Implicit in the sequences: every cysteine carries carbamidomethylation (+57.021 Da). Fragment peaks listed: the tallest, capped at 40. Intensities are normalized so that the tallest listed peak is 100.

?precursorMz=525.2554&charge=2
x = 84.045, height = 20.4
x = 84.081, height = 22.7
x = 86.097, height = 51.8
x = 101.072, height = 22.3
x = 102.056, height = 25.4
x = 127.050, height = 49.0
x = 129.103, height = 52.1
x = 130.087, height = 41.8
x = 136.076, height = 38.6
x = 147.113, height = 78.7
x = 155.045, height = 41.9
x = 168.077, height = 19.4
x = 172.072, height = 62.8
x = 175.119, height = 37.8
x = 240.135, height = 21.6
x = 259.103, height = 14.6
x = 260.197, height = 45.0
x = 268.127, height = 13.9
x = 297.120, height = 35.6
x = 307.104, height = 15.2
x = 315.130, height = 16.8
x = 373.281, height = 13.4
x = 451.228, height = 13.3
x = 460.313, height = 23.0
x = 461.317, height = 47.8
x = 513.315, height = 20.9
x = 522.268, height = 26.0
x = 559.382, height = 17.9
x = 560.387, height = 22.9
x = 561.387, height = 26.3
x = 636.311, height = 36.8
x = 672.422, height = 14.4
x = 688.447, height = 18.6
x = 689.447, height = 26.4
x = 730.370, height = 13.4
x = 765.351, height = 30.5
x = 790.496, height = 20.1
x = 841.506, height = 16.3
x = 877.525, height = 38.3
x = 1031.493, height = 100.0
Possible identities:
- QGVENAFER | very strong
Calculated mass: 1048.4938 Da | Precursor mass error: +2.4 ppm | Matched intensity: 20% | Bonds covered: 5 of 8 | Organism: Sordaria macrospora
Fragment assignments:
y1 175.119
y3 451.228
y4 522.268
y5 636.311
y6 765.351
b2-H2O 168.077
b3-NH3 268.127
a1 101.072
Imm-E-H2O 84.045
Imm-E 102.056

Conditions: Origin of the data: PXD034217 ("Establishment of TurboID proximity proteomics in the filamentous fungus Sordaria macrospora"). The sample originates from Sordaria macrospora. Enzyme: trypsin. The data come from Q Exactive HF. Charge deconvolution was applied to those fragments whose charge was readable.